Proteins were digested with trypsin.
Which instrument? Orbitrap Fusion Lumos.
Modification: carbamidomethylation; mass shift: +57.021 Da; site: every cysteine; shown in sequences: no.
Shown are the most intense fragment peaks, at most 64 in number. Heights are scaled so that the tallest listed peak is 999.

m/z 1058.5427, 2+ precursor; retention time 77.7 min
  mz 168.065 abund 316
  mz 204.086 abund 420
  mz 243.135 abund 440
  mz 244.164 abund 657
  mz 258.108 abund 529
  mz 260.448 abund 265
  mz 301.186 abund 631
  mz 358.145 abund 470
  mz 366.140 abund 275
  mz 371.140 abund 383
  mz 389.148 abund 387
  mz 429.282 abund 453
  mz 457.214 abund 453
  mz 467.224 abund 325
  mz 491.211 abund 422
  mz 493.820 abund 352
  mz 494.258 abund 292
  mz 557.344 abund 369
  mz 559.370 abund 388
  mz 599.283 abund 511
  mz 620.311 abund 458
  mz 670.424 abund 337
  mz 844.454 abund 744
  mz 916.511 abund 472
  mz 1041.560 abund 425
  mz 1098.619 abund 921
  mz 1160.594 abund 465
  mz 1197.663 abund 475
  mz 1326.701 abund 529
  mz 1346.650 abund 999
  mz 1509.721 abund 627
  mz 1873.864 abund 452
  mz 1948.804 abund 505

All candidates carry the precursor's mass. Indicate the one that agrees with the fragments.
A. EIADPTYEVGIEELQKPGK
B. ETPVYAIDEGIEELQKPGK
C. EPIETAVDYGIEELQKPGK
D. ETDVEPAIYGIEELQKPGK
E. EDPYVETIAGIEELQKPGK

Answer: A, EIADPTYEVGIEELQKPGK. Matched b and y ion counts: 9 for A, 5 for B, 5 for C, 5 for D and 5 for E.

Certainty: firm
Fragment matches:
243.14	b2
301.19	y3
429.28	y4
491.21	int PTYE
557.34	y5
670.42	y6
844.45	y15++
1098.62	y10
1197.66	y11
1326.70	y12